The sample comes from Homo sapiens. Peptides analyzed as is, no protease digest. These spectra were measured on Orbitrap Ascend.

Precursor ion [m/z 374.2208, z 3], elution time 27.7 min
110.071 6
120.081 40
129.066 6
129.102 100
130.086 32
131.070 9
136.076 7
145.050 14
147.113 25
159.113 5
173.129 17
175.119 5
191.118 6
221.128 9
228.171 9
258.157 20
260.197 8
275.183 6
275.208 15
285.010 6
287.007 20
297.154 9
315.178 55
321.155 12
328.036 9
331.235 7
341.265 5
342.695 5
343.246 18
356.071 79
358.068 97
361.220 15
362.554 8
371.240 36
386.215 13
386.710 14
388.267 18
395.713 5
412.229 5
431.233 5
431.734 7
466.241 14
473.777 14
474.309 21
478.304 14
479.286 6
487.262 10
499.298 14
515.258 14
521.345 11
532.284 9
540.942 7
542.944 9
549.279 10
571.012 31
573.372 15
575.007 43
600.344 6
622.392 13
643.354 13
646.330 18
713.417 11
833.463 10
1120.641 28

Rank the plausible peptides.
RTQEKFALK (prob. 99%)

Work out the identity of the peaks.
imm. F	120.081
y(1)-H2O	129.102
y(1)-NH3	130.086
y(1)	147.113
b(2)	258.157
y(2)	260.197
y(3)	331.235
b(3)	386.215
b(6)-H2O 2+	386.710
b(6) 2+	395.713
b(7) 2+	431.233
y(8)-H2O 2+	473.777
y(4)	478.304
a(4)	487.262
b(4)	515.258
b(5)	643.354
p	1120.641
Another precursor seems to contribute: RTIQTFVKK, 3+, precursor 374.23. Ions: y(2) 275.208, b(3) 371.240, b(4) 499.298, y(4) 521.345, b(5) 600.344, y(5) 622.392